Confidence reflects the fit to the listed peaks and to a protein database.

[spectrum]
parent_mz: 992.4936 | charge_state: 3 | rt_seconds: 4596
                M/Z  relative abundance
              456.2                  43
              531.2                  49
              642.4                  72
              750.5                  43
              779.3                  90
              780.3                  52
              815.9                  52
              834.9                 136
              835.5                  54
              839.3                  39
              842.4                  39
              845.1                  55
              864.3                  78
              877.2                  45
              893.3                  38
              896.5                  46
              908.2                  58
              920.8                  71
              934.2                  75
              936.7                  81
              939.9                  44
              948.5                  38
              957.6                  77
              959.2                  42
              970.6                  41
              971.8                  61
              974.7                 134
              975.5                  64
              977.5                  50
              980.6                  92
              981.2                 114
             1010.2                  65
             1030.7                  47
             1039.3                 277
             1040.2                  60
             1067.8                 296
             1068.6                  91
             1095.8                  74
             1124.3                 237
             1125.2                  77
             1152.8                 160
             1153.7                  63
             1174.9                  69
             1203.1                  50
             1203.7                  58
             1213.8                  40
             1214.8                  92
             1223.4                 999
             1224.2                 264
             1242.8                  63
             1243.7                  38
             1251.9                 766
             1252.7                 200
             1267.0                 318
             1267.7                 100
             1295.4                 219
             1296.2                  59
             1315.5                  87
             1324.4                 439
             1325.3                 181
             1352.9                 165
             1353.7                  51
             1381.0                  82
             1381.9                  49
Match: TGLDSPTGIDFSDITANSFTVH(+57.02)WIAPR [0.35]; TGLDSPTGIDFSD(+57.02)ITANSFTVHWIAPR [0.20]; (+57.02)-TGLDSPTGIDFSDITANSFTVHWIAPR [0.10]
The site of the modification is ambiguous.
Precursor neutral mass: 2974.459 Da
Annotated peaks (top candidate): y5 = 642.4, y13^2 = 779.3, y22^3 = 834.9, y14^2 = 835.5, b9 = 842.4, y16^2 = 936.7, b10 = 957.6, b19^2 = 970.6, y17^2 = 1010.2, y18^2 = 1067.8, y19^2 = 1124.3, y20^2 = 1152.8, y21^2 = 1203.1, y22^2 = 1251.9, y23^2 = 1295.4, y24^2 or b25^2 = 1352.9

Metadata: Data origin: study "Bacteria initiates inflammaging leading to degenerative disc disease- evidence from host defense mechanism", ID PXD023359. The biological source of the sample is Homo sapiens. Experimental condition: clinical group: herniated disc. Protease used: trypsin. Measured on LTQ Orbitrap Velos (CID). MS2 resolution: low (0.5 m/z tolerance).